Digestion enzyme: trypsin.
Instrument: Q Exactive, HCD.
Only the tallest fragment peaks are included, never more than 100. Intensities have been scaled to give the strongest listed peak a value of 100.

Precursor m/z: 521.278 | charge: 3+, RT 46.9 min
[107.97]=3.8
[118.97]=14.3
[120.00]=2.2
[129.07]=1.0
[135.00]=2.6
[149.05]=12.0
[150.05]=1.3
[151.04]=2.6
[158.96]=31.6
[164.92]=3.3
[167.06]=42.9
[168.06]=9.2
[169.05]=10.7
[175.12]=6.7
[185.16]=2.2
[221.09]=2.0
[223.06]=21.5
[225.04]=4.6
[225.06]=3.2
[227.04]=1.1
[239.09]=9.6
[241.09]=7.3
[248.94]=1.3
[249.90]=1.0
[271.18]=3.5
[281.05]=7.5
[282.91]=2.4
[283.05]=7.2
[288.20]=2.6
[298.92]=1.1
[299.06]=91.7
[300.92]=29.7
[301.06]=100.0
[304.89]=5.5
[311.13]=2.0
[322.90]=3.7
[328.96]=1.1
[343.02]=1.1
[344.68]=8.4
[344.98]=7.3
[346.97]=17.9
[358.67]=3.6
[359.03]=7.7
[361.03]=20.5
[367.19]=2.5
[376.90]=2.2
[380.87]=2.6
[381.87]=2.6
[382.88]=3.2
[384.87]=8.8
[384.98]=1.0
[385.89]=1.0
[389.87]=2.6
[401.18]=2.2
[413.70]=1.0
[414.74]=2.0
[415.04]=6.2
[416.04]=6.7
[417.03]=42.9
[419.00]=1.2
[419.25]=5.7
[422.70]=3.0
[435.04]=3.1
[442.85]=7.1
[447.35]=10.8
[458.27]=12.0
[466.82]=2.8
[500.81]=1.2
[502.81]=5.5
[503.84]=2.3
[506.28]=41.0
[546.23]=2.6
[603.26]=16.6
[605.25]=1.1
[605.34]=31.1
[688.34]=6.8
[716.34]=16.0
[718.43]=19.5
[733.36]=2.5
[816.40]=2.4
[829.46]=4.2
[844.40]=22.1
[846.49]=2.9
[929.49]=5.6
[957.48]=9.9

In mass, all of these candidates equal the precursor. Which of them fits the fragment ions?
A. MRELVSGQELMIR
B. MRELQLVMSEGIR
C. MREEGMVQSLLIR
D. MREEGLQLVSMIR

D
Matched b and y ions by option: 3 for A, 2 for B, 4 for C and 14 for D.

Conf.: very strong, 99%
Explained peaks:
- 506.28: y4
- 605.34: y5
- 844.40: b7
- 718.43: y6
- 603.26: b5
- 716.34: b6
- 957.48: b8
- 688.34: a6
- 175.12: y1
- 419.25: y3
- 929.49: a8
- 829.46: y7-NH3
- 358.67: b6 2+
- 271.18: y2-NH3
- 422.70: b7 2+
- 846.49: y7
- 288.20: y2
- 546.23: b4
- 816.40: a7
- 414.74: y7-H2O 2+
- 413.70: b7-H2O 2+